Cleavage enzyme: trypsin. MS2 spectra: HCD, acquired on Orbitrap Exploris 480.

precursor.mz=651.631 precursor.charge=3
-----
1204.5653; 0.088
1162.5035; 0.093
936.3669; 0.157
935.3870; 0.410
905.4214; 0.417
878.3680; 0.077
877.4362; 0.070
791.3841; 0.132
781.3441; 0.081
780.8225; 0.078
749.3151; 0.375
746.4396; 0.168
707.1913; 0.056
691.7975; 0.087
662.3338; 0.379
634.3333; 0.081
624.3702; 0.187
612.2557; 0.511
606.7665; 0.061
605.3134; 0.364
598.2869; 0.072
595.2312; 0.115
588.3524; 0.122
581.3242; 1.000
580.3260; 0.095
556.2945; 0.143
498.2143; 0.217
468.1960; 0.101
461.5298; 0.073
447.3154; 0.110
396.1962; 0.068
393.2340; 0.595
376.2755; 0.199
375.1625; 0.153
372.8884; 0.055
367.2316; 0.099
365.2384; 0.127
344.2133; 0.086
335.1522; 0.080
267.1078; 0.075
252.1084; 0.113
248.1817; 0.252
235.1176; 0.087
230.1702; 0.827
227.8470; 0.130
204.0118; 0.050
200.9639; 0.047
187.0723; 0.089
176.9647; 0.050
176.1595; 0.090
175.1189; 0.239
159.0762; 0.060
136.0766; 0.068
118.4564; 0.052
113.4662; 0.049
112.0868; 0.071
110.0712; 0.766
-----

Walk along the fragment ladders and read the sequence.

The precursor has m/z 651.631 and charge 3+, which gives a neutral mass of 1951.871 Da.

Reading the y ions from the C-terminus, with water plus a proton (19.018) as the start:
y1 175.1189: +156.1011 = R
y2 335.1522: +160.0333 = C(+57.02)
y3 498.2143: +163.0621 = Y
y4 612.2557: +114.0414 = N
y5 749.3151: +137.0594 = H
y6 878.3680: +129.0529 = E
y7 935.3870: +57.0190 = G
y(n) 1162.5035: +227.1165 = a gap (could be L/I + N, or Q + V, in either order)
Step from the last y ion to MH+: 790.37 = an unresolved gap

With a proton (1.007) as the starting point, the b ladder from the N-terminus reads:
b1 393.2340: +392.2267 = Y with the terminal +229.16
b3 605.3134: +212.0794 = a gap (could be D + P, in either order)
b4 662.3338: +57.0204 = G
b5 791.3841: +129.0503 = E
b(n) 905.4214: +114.0373 = tentatively N, or G + G
b(n) 1204.5653: +299.1439 = a gap (could be L/I + W, in either order)

From b 905.4214, y 935.3870 and the neutral mass: 113.08 = L/I

Sequence with mass gaps: (+229.16)-Y<212.0794>GE<114.0373>LGEHNYC(+57.02)R. L is written for L/I.

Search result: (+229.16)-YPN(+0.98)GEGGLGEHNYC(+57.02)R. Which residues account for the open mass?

The gap of 212.0794 is PN(+0.98), calculated 212.080.
The gap of 114.0373 is GG, calculated 114.043.
The whole peptide comes to 1951.869 Da, against 1951.871 measured.

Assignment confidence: almost certain, 98%
Fragment assignments:
  175.1189 y1
  335.1522 y2
  498.2143 y3
  612.2557 y4
  749.3151 y5
  375.1625 y5^2+
  878.3680 y6
  935.3870 y7
  468.1960 y7^2+
  1162.5035 y10
  780.8225 y14^2+
  393.2340 b1
  605.3134 b3
  662.3338 b4
  791.3841 b5
  905.4214 b7
  1204.5653 b10
  595.2312 y4-17
  365.2384 a1
  159.0762 int. GE-28
  187.0723 int. GE
  252.1084 int. HN
  267.1078 int. EH
  110.0712 Imm-H
  112.0868 Imm-R-17
  136.0766 Imm-Y
  230.1702 cleaved tag